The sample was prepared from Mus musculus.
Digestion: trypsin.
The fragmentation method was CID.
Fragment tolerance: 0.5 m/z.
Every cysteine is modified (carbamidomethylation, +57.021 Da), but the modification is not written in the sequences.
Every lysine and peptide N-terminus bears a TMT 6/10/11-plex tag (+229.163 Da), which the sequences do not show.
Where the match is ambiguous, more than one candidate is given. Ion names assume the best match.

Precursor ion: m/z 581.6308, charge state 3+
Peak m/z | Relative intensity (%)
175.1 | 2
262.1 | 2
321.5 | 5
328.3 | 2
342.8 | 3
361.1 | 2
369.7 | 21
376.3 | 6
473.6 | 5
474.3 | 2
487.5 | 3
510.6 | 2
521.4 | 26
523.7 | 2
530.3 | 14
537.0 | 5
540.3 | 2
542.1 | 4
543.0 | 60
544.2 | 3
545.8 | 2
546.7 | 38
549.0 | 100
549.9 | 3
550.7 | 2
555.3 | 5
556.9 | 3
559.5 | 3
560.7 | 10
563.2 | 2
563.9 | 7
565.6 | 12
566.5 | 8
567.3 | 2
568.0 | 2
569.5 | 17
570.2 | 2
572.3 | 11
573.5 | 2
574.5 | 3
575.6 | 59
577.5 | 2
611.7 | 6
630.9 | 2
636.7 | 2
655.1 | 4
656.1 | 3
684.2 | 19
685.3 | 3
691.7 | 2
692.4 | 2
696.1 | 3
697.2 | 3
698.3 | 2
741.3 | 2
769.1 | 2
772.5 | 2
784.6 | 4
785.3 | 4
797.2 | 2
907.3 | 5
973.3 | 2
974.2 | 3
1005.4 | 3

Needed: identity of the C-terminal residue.
The residue is arginine (R).

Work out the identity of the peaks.
y2 +SR (262.1), y4 +CV (521.4), y5 +Y (684.2), b8(2+) (530.3), p-H2O(3+) (575.6), y5 isotope (685.3)

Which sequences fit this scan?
{"CVALDGTIYCVSR": "99%"}